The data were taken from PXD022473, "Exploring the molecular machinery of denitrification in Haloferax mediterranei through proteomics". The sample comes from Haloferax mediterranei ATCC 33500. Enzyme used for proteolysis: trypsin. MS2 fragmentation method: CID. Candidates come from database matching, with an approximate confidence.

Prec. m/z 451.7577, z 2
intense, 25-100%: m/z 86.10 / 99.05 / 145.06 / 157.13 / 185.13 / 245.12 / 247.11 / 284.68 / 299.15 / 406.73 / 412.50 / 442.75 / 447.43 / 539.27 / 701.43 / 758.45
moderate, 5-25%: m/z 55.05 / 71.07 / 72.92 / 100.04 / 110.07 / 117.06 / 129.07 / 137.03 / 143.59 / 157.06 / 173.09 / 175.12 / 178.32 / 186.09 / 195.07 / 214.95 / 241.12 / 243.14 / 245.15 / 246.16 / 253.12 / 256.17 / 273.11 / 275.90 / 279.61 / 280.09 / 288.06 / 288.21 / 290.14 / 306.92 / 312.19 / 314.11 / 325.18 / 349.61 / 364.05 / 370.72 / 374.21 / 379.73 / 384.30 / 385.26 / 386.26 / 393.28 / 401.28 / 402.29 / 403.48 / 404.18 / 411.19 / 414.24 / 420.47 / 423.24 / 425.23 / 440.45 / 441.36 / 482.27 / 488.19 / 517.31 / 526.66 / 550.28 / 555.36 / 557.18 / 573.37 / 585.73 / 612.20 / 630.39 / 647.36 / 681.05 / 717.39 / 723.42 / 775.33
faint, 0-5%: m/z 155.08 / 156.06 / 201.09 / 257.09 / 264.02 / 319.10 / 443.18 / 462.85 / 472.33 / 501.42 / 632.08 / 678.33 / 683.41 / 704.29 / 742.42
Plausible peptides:
* GSGAGTALLR	very high
Chemical formula: C37H67N13O13 | Calculated mass: 901.4981 Da | Precursor mass error: +3.0 ppm | Matched intensity: 20% | Bond coverage: 8 of 9 | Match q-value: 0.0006 | Neutral mass: 901.501 Da | Residues the ladder does not order: A7-L8
Fragment ions: 701.43 -> y7+; 442.75 -> prec-H2O++; 758.45 -> y8+; 145.06 -> b2+; 86.10 -> L/I immonium; 117.06 -> a2+; 370.72 -> y8-H2O++; 630.39 -> y6+; 414.24 -> y9-H2O++; 423.24 -> y9++; 555.36 -> y5-H2O+; 175.12 -> y1+; 573.37 -> y5+; 379.73 -> y8++; 288.21 -> y2+; 472.33 -> y4+; 683.41 -> y7-H2O+